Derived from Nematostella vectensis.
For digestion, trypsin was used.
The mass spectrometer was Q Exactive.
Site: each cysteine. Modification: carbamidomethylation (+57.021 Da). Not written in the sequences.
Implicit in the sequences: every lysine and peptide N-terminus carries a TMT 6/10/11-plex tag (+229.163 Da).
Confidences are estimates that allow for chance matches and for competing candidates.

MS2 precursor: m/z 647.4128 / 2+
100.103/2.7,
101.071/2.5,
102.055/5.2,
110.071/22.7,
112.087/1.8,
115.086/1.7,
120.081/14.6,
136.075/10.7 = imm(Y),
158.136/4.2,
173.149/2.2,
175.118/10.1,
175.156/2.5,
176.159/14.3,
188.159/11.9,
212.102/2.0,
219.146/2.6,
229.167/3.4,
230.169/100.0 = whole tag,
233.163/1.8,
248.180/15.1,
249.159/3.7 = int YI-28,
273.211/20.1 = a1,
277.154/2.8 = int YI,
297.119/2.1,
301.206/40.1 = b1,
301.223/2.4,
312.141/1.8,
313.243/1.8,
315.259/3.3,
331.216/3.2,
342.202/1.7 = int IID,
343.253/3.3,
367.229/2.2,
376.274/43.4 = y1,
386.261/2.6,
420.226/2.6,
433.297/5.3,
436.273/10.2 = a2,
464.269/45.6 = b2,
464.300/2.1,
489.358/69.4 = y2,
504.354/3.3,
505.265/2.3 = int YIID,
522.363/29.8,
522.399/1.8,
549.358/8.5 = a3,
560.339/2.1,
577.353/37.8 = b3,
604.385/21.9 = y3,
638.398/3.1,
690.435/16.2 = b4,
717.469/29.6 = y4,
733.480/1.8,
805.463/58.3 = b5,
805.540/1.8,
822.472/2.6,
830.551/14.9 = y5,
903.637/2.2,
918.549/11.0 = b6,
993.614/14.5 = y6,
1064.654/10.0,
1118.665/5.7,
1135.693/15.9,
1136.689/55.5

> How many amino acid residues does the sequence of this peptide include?
Length: 7 residues.

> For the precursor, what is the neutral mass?
The neutral mass is 1292.811 Da, from (m/z − 1.00728) × 2.

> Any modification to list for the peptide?
The answer is no.

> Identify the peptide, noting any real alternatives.
AYIIDIK (high, 99%)

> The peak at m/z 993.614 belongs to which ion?
The peak at m/z 993.614 is assigned to y6, which represents the last 6 residues (YIIDIK), charge 1+.